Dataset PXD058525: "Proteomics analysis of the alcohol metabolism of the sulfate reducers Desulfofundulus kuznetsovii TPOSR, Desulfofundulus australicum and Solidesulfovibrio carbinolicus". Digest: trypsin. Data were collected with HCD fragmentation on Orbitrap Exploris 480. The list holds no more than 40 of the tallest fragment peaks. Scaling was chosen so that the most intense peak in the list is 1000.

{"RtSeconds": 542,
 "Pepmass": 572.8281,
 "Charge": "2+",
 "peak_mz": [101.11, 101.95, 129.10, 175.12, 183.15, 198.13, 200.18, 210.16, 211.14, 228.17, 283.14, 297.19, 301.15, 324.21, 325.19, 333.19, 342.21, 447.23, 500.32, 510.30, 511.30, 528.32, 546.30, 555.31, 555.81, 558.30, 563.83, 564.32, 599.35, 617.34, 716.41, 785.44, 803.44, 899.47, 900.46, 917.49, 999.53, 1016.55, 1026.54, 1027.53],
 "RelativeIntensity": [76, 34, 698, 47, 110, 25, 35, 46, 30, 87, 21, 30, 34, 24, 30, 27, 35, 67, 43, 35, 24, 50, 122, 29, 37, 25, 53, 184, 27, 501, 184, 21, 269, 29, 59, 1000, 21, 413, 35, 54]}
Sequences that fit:
1) KVNSVAVNASR (prob. 99%)
Mods: none
Molecular formula: C47H85N17O16
Calculated monoisotopic mass: 1143.6360 Da
Explained intensity: 76%
Source protein: Dissimilatory-type sulfite reductase subunit beta (dsrB, A0A4P6HUH6)
Position in protein: 247-257
Residues the ladder does not order: A9-S10
Explained peaks:
a1: 101.11
y1: 175.12
a2: 200.18
b2-H2O: 210.16
b2-NH3: 211.14
b2: 228.17
int VNS-H2O: 283.14
int VNS: 301.15
b3-H2O: 324.21
b3-NH3: 325.19
y3: 333.19
b3: 342.21
y4: 447.23
a5: 500.32
b5-H2O: 510.30
b5: 528.32
y5: 546.30
p-H2O(2+): 563.83
p-NH3(2+): 564.32
b6: 599.35
y6: 617.34
y7: 716.41
y8: 803.44
y9-H2O: 899.47
y9-NH3: 900.46
y9: 917.49
y10-NH3: 999.53
y10: 1016.55